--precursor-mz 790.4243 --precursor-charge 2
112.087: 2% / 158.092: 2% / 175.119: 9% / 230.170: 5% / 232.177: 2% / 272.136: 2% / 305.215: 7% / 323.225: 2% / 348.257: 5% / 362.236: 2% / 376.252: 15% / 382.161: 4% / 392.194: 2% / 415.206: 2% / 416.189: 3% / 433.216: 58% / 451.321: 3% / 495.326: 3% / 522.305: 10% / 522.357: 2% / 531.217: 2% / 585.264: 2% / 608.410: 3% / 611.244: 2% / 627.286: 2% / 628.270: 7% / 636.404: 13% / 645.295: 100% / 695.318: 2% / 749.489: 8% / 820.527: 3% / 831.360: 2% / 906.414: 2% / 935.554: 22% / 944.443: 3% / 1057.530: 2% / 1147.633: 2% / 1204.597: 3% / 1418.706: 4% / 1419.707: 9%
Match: (tmtpro)-AFILADPDGSNR (confidence 0.99)
Modified residues: a TMTpro tag on the N-terminus | Monoisotopic mass: 1578.8327 Da | Error: +0.9 ppm | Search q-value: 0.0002 | Organism: Mus musculus | Residues whose order the peaks leave open: P7-D8, G9-N11
Peak assignments:
- 645.295: y6+
- 433.216: y4+
- 935.554: b6+
- 376.252: b1+
- 636.404: b3+
- 175.119: y1+
- 749.489: b4+
- 628.270: y6-NH3+
- 305.215: whole tag
- 348.257: a1+
- 820.527: b5+
- 1204.597: y11+
- 608.410: a3+
- 495.326: a2+
- 944.443: y9+
- 627.286: y6-H2O+
- 158.092: y1-NH3+
- 1147.633: b8+
- 531.217: y5-NH3+
- 831.360: y8+
- 415.206: y4-H2O+
- 272.136: y2-NH3+
- 112.087: immonium R-NH3
- 1057.530: y10+

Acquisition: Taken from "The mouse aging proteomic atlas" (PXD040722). Origin (species): Mus musculus. The sample: strain: C57BL/6J; genotype: wild type; mixed in run: ages 6, 15, 24 and 30 months. The sample was digested using trypsin. Measurements were performed with Orbitrap Fusion Lumos as the instrument.